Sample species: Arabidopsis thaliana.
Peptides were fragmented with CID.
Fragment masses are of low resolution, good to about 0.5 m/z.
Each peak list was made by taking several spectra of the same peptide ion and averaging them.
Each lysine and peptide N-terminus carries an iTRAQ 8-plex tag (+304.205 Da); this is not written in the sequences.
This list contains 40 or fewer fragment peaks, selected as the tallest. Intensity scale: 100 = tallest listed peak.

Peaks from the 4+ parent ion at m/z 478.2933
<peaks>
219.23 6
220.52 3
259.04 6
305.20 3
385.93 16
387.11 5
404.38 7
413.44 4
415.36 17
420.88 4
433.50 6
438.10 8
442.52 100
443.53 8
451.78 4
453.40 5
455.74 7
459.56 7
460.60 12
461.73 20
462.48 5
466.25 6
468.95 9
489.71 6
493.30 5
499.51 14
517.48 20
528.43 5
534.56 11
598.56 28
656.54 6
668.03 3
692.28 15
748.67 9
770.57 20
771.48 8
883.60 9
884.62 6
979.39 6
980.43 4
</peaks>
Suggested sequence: VLPGVIALDEAIPVTV
Match confidence: probable
Molecular formula: C82[13C]7H152N19[15N]O25; Monoisotopic mass: 1909.1443 Da; Explained intensity: 60%; Cleavages seen: 9 of 15
Peak annotations:
219.23  y2
385.93  b5++
404.38  b1
415.36  y4
442.52  b6++
499.51  b2-H2O
517.48  b2
528.43  y5
534.56  b8++
656.54  b10++
692.28  b11++
748.67  b12++
770.57  b5
771.48  b5 M+1
883.60  b6
884.62  b6 M+1